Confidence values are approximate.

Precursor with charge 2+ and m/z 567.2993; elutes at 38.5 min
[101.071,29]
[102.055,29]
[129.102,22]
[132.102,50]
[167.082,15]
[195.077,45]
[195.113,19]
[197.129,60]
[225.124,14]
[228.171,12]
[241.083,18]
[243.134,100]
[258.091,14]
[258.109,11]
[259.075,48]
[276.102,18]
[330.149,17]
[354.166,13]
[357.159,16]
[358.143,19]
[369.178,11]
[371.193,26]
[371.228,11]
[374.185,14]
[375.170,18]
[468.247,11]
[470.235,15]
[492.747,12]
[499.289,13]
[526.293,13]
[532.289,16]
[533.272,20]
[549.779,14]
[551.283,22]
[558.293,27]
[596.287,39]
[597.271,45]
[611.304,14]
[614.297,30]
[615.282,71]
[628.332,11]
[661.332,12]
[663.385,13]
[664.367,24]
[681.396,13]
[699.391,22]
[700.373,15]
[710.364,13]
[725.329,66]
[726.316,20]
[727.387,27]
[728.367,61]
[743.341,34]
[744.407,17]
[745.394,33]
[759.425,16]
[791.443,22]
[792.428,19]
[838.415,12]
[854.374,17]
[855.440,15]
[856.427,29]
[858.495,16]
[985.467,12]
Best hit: QM[Oxidation]VKELQEI
Reliability: 0.99
Lower-ranked matches: n/a
Molecular formula: C48H84N12O17S; Calculated mass: 1132.5798 Da; Error: +3.7 ppm; Explained intensity: 50%; Cleavages seen: 4 of 8; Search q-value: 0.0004; Protein: NF-kappa-B inhibitor alpha (NFKBIA, P25963); Protein positions: 44-52; Taxon: Homo sapiens; Precursor neutral mass: 1132.584 Da
Identified fragments:
| m/z | ion |
|---|---|
| 101.071 | a1 |
| 102.055 | imm E |
| 132.102 | y1 |
| 228.171 | int. VK |
| 243.134 | y2-H2O |
| 258.091 | b2-H2O |
| 258.109 | int. QE |
| 259.075 | b2-NH3 |
| 276.102 | b2 |
| 357.159 | b3-H2O |
| 358.143 | b3-NH3 |
| 371.193 | y3-H2O |
| 371.228 | int. KEL |
| 375.170 | b3 |
| 492.747 | b8-H2O++ |
| 499.289 | int. KELQ |
| 558.293 | p-H2O++ |
| 614.297 | b5-H2O |
| 615.282 | b5-NH3 |
| 681.396 | b6-CH4SO |
| 727.387 | b6-H2O |
| 728.367 | b6-NH3 |
| 745.394 | b6 |
| 759.425 | y6 |
| 855.440 | b7-H2O |
| 856.427 | b7-NH3 |
| 858.495 | y7 |
| 985.467 | b8-NH3 |

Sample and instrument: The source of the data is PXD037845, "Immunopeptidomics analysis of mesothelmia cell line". Organism of origin: Homo sapiens. Prep note: protease digestion skipped. The measurements were made on Orbitrap Fusion.